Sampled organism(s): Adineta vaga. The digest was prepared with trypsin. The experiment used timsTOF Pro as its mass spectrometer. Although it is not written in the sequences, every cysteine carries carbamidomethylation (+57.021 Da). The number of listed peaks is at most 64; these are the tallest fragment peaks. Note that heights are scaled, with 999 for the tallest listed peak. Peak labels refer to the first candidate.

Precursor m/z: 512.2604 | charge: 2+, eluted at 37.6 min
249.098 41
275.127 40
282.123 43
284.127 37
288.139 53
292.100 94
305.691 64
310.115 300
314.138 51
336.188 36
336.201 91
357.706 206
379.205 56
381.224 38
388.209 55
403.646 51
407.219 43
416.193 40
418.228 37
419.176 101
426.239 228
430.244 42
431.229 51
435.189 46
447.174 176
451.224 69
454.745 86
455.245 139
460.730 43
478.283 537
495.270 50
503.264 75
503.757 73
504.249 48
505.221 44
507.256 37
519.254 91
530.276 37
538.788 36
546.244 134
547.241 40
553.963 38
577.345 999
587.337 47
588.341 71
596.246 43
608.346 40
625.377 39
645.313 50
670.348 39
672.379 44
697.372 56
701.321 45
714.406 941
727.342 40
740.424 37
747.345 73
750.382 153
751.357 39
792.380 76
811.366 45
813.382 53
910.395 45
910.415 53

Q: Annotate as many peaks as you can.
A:
y3	379.205
y4	478.283
y5	577.345
y6	714.406
y6(2+)	357.706
y7(2+)	426.239
y8(2+)	454.745
b3	310.115
b4	447.174
b5	546.244
b6	645.313
b7	792.380
y6-NH3	697.372
b3-H2O	292.100
b8-H2O(2+)	416.193
a3	282.123
a4	419.176
prec-H2O(2+)	503.264
int. HH	275.127
int. HVV	336.201

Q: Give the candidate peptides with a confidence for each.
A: DGHHVVFGR [very strong, 99%]

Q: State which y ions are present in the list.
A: y3, y4, y5, y6, y7 and y8.

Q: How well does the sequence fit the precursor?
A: The theoretical m/z is 512.2596, which gives an error of +1.6 ppm.

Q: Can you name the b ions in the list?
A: b3, b4, b5, b6 and b7.

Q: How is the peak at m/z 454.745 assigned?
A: m/z 454.745 is y8(2+): the last 8 residues (GHHVVFGR), charge 2+.